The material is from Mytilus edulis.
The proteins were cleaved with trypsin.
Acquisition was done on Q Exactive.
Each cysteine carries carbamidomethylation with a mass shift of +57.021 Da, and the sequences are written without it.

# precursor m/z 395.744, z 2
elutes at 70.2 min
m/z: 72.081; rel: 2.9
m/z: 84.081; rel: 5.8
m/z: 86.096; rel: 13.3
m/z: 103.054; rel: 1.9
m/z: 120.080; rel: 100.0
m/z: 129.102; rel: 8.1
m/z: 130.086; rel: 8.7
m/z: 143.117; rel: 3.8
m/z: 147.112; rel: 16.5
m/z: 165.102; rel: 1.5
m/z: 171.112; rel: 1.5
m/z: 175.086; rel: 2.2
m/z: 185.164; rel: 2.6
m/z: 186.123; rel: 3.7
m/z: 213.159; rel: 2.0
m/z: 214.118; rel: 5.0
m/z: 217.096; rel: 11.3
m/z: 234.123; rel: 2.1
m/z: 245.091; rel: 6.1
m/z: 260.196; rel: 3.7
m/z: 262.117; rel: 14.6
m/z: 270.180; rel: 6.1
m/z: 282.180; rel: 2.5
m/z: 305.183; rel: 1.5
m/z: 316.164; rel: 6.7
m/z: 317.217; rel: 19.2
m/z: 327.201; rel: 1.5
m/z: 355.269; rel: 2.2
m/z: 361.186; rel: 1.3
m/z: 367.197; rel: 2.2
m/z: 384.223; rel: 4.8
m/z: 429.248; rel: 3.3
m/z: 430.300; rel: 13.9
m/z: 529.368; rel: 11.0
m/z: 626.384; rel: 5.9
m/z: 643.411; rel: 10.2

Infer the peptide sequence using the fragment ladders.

Precursor: m/z 395.744; charge: 2+; neutral mass: 789.473 Da.

Start at 19.018 (water plus a proton) and follow the y series from the C-terminus:
y1 147.112: +128.094 = K
y2 260.196: +113.084 = L/I
y3 317.217: +57.021 = G
y4 430.300: +113.083 = L/I
y5 529.368: +99.068 = V
y6 643.411: +114.043 = N
The whole peptide (MH+) lies 147.07 above the last y ion, matching F

The b ions, taken from the N-terminus, build up from a proton (1.007):
b2 262.117: +261.110 = possibly F + N (order not shown)
b3 361.186: +99.069 = V

Spectrum assigned to FNVIGIK (calc. 789.475 Da). These steps cannot tell L from I.

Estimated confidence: firm, 99%
Assigned peaks: 72.081 (immonium V), 84.081 (immonium K-NH3), 86.096 (immonium L/I), 120.080 (immonium F), 129.102 (y1-H2O), 130.086 (y1-NH3), 143.117 (internal IG-CO), 147.112 (y1), 171.112 (internal IG), 185.164 (internal VI-CO), 186.123 (internal NV-CO), 213.159 (internal VI), 214.118 (internal NV), 234.123 (a2), 245.091 (b2-NH3), 260.196 (y2), 262.117 (b2), 270.180 (internal VIG), 317.217 (y3), 327.201 (internal NVI), 361.186 (b3), 384.223 (internal NVIG), 430.300 (y4), 529.368 (y5), 626.384 (y6-NH3), 643.411 (y6)